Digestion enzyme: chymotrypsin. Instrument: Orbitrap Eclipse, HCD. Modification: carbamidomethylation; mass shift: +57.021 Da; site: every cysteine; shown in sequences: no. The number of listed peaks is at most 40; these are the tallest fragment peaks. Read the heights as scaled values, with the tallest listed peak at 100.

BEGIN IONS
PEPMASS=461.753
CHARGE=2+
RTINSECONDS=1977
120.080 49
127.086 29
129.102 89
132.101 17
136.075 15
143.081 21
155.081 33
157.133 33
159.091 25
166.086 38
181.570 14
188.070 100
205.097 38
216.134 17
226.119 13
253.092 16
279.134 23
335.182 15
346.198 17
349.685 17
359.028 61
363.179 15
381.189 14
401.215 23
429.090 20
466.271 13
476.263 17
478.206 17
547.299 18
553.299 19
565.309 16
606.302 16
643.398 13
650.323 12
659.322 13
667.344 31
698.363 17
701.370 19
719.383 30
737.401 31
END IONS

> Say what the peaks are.
y(1) 166.086
y(4) 466.271
y(5) 553.299
y(6) 667.344
b(2) 143.081
y(6)-NH3 650.323
imm. F 120.080

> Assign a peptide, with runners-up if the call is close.
#1 AALNSKATF	99%

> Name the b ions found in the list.
b2.

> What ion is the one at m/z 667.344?
The ion observed at m/z 667.344 is y(6). It represents the last 6 residues (NSKATF), charge 1+.

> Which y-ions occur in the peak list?
y1, y4, y5 and y6.